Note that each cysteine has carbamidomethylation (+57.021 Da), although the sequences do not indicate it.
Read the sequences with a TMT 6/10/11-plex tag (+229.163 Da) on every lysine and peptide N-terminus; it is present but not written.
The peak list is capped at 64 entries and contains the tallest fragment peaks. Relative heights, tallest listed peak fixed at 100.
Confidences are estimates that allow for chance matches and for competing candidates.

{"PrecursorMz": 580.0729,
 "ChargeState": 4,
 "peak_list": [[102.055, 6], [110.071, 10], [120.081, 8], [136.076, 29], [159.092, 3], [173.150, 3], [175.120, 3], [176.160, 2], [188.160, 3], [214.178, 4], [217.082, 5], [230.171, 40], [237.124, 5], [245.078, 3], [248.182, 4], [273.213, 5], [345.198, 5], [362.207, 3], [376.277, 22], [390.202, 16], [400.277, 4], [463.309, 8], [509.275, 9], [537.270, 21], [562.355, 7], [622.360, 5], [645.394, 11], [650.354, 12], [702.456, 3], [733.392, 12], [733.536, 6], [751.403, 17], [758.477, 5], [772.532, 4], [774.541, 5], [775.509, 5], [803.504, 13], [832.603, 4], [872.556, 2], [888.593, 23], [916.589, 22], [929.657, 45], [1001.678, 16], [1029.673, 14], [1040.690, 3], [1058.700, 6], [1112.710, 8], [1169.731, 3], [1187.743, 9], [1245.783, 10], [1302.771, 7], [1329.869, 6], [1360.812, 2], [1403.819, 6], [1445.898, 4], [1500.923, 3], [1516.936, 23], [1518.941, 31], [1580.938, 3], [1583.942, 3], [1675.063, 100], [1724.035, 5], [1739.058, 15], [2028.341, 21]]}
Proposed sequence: CFITYTDEEPVKK (confident)
Modifications: only the fixed ones | Molecular formula: C97[13C]12H172N19[15N]3O30S | Mass error: -0.8 ppm | Intensity explained: 40% | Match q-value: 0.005 | From protein: Heterogeneous nuclear ribonucleoprotein D-like (HNRNPDL, O14979) | Neutral mass: 2316.262 Da | Cleavage: one end was not made by the enzyme | Stretches of unproven order: none
Annotation: 102.055 Imm-E, 120.081 Imm-F, 136.076 Imm-Y, 230.171 whole tag, 362.207 a1, 376.277 y1, 390.202 b1, 509.275 a2, 537.270 b2, 622.360 a3, 650.354 b3, 733.392 b4-H2O, 733.536 y2, 751.403 b4, 832.603 y3, 929.657 y4, 1040.690 y5-H2O, 1058.700 y5, 1169.731 y6-H2O, 1187.743 y6, 1302.771 y7, 1403.819 y8

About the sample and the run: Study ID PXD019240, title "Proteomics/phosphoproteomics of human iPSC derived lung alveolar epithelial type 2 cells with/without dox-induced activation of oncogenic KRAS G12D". The biological material was derived from Homo sapiens. Sample details: strain: iPSC line with NKX2-1 GFP and SFTPC tdTomato reporters; material: iPSC-derived alveolar epithelial type 2 cells; genotype: doxycycline-inducible KRAS G12D in AAVS1; extract: whole proteome; tmt mix: doxycycline vs vehicle. The digesting enzyme was trypsin. Measurements were performed with Q Exactive HF-X as the instrument. The software merged each recognised isotope cluster into one peak at charge 1.